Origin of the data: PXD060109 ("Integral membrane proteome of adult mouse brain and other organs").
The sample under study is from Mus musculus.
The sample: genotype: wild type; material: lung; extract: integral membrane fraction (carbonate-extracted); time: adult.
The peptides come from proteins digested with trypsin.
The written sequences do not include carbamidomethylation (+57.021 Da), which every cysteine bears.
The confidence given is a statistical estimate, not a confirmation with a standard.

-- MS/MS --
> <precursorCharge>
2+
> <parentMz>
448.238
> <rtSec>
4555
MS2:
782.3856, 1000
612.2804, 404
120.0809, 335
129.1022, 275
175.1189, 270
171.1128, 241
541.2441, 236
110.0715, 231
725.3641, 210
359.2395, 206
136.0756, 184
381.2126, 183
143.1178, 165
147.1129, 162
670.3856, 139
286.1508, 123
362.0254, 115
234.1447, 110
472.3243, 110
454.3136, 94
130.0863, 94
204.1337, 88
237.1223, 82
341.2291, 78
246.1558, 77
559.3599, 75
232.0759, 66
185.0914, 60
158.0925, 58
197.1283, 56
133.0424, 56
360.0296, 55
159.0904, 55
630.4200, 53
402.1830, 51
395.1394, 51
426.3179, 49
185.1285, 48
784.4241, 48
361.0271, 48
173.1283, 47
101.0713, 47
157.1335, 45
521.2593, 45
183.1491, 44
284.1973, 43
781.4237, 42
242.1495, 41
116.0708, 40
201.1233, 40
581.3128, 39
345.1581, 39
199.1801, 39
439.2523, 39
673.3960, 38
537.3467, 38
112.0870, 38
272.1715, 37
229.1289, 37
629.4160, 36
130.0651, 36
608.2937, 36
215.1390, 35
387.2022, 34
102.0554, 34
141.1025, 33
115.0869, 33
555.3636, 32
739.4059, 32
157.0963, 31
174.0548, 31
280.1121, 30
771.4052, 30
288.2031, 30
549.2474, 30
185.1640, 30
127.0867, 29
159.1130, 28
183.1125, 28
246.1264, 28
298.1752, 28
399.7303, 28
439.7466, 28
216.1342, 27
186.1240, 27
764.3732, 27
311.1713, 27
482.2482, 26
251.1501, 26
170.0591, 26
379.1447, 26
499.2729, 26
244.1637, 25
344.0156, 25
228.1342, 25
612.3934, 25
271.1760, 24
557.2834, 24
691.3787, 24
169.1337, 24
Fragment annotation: 147.1129 y1 +K, 234.1447 y2 +S, 381.2126 y3 +F, 541.2441 y4 +C, 612.2804 y5 +A, 725.3641 y6 +L, 782.3856 y7 +G, 171.1128 b2 +IG, 284.1973 b3 +L, 129.1022 y1-H2O, 130.0863 y1-NH3, 216.1342 y2-H2O, 764.3732 y7-H2O, 143.1178 a2, 157.1335 int. LA-CO, 185.1285 int. LA, 232.0759 int. AC, 242.1495 int. GLA, 345.1581 int. LAC, 379.1447 int. ACF, 395.1394 int. CFS, 402.1830 int. GLAC, 120.0809 imm. F, 133.0424 imm. C(cam)
Proposed peptide: IGLACFSK (prob. 99%)
PTMs: only the fixed ones; Chemical formula: C40H66N10O11S; Calculated monoisotopic mass: 894.4633 Da; Measured neutral mass: 894.461 Da; Order not fixed by the main ion series: none